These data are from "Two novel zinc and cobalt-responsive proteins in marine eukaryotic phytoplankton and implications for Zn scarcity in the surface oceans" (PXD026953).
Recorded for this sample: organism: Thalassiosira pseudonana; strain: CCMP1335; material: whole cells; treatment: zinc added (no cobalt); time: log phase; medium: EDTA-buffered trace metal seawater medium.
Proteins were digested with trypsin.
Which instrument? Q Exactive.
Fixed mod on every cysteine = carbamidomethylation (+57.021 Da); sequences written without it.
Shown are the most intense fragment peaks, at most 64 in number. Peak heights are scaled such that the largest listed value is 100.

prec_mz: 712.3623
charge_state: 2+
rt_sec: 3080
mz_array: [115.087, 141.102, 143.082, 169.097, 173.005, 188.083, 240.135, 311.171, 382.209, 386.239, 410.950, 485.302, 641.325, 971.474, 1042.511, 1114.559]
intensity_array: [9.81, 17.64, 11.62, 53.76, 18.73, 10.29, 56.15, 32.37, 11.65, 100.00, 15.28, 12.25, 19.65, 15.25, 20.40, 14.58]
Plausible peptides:
* AAPAAADNAADVPAAK [90%]
Formula: C60H98N18O22
Error: -0.2 ppm
Intensity explained: 86%
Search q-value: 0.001
Protein: Uncharacterized protein (FCP_1, B8CGD3)
Position in protein: 40-55
Ions assigned: 115.087 is a2 | 141.102 is AP-CO internal | 143.082 is b2 | 169.097 is AP internal | 240.135 is b3 | 311.171 is b4 | 382.209 is b5 | 386.239 is y4 | 485.302 is y5 | 641.325 is y14++ | 971.474 is y10 | 1042.511 is y11